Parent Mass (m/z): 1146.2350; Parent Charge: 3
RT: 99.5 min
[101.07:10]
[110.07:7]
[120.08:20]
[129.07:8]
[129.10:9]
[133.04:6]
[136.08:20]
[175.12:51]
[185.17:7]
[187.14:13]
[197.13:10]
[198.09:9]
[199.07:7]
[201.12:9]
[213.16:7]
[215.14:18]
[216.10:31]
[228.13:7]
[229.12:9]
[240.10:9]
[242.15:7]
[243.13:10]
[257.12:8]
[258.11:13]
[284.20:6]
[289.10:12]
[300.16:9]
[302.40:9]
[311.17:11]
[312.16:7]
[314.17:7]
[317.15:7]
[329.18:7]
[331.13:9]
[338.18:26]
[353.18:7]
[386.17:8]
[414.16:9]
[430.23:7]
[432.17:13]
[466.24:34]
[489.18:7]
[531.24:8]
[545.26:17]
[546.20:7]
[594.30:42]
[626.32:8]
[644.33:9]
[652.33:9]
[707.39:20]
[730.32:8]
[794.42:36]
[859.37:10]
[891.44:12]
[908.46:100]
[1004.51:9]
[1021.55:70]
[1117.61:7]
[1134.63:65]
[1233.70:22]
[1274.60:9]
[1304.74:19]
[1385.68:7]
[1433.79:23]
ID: ITNTDVDC[+57.0215]LK[+114.0429]AC[+57.0215]QEQIEAVLLNSLQQYR (secure)
Chemical formula: C144H238N42O51S2; Error: +2.0 ppm; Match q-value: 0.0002; Protein: G1/S-specific cyclin-D2 (CCND2, P30279); Taxon: Homo sapiens; Precursor neutral mass: 3435.683 Da; Order not shown by the fragments: I1-T2, D7-K10, A11-I16
Interpreted peaks: 175.12 (y1+), 338.18 (y2+), 466.24 (y3+), 594.30 (y4+), 707.39 (y5+), 794.42 (y6+), 908.46 (y7+), 1021.55 (y8+), 1134.63 (y9+), 1233.70 (y10+), 1304.74 (y11+), 1433.79 (y12+), 215.14 (b2+), 329.18 (b3+), 430.23 (b4+), 545.26 (b5+), 644.33 (b6+), 1274.60 (b10+), 891.44 (y7-NH3+), 1004.51 (y8-NH3+), 1117.61 (y9-NH3+), 197.13 (b2-H2O+), 311.17 (b3-H2O+), 312.16 (b3-NH3+), 626.32 (b6-H2O+), 187.14 (a2+), 185.17 (internal-VL-CO), 198.09 (internal-TN-H2O), 201.12 (internal-SL), 213.16 (internal-VL), 216.10 (internal-TN), 228.13 (internal-LN), 240.10 (internal-QE-H2O), 242.15 (internal-QI), 243.13 (internal-IE), 257.12 (internal-QQ), 258.11 (internal-QE), 284.20 (internal-AVL), 289.10 (internal-C[+57.0215]Q), 300.16 (internal-EAV), 314.17 (internal-IEA), 317.15 (internal-TNT), 331.13 (internal-NTD), 386.17 (internal-QEQ), 432.17 (internal-TNTD), 489.18 (internal-AC[+57.0215]QE), 546.20 (internal-C[+57.0215]QEQ), 101.07 (Q immonium), 133.04 (C(cam) immonium), 136.08 (Y immonium)

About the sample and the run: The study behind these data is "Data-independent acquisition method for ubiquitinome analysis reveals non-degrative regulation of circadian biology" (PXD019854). The sample originates from Homo sapiens. Sample details: strain: U2OS; material: cells; treatment: MG132 (proteasome inhibitor); dose: 10 µM; time: 4 h; medium: DMEM with 10% fetal bovine serum; extract: diGly (K-ε-GG) antibody enrichment; fraction: pool P1. The proteins were cleaved with trypsin. Fragment spectra were generated by HCD and measured on Q Exactive.